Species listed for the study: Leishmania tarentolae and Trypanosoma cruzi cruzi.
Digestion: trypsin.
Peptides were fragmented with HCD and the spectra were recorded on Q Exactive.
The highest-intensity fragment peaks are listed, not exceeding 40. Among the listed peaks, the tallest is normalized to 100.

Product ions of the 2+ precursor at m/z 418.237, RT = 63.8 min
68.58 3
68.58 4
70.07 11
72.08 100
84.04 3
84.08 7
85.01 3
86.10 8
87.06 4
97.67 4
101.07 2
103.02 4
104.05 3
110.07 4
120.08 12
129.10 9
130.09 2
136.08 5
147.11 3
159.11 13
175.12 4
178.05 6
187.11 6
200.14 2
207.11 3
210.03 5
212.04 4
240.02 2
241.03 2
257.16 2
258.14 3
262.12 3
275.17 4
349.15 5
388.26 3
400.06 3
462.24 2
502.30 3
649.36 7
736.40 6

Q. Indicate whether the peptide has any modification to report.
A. None.

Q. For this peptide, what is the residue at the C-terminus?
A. Lysine, K.

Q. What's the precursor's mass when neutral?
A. It is 834.459 Da, since (m/z − 1.00728) × 2 gives that value.

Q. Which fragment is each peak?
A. immonium V 72.08 | immonium Q-NH3 84.04 | immonium K-NH3 84.08 | immonium L/I 86.10 | immonium N 87.06 | immonium Q 101.07 | immonium F 120.08 | y1-H2O 129.10 | y1-NH3 130.09 | y1 147.11 | a2 159.11 | b2 187.11 | y2-H2O 257.16 | y2-NH3 258.14 | int FN 262.12 | y2 275.17 | int SFN 349.15 | y3 388.26 | int SFNL 462.24 | y4 502.30 | y6 736.40

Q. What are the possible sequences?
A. VSFNLQK (prob. 99%)

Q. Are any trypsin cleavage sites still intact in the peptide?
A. The peptide contains none.